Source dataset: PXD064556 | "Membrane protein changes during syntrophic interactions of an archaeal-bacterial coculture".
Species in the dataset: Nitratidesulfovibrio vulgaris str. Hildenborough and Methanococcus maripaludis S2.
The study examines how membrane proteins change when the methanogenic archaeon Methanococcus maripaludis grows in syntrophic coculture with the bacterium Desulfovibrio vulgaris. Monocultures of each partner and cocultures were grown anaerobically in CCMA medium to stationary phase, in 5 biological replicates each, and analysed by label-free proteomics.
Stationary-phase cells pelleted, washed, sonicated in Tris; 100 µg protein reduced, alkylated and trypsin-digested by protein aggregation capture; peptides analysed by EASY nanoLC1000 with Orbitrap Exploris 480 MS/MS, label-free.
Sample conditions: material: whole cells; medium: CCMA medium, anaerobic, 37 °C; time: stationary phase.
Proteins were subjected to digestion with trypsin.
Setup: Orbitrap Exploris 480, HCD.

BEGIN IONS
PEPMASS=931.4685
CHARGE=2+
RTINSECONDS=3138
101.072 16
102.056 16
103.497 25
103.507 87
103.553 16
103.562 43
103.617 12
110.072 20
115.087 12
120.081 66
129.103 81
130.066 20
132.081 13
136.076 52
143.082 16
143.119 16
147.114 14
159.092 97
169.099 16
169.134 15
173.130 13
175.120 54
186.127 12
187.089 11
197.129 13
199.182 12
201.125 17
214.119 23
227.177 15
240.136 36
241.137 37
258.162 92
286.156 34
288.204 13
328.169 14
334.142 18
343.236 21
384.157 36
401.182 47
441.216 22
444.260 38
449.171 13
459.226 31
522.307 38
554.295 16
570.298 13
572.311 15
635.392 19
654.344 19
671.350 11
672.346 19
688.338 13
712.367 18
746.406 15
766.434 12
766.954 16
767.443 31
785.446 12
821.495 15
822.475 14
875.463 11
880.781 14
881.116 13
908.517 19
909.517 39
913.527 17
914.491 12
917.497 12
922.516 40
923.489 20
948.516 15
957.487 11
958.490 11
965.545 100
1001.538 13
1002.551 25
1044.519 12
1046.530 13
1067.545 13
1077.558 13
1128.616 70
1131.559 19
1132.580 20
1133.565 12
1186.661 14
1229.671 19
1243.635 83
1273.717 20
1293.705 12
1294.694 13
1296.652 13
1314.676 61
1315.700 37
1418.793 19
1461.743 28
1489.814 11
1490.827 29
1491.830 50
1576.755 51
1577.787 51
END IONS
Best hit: WVDFADYGSSVISFLR
Probability correct: 0.99
Modified residues: none; Share of listed intensity explained: 38%; Bond coverage: 12 of 15; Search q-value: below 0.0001; Measured neutral mass: 1860.922 Da; Residues the ladder does not order: W1-V2, S10-V11, S13-F14
Peak assignments:
  965.545 y9+
  159.092 W immonium
  258.162 a2+
  1243.635 y11+
  1128.616 y10+
  120.081 F immonium
  1314.676 y12+
  175.120 y1+
  136.076 Y immonium
  1576.755 y14+
  401.182 b3+
  522.307 y4+
  286.156 b2+
  1461.743 y13+
  908.517 y8+
  635.392 y5+
  334.142 int DFA
  821.495 y7+
  948.516 y9-NH3+
  1296.652 y12-H2O+
  288.204 y2+
  449.171 int DFAD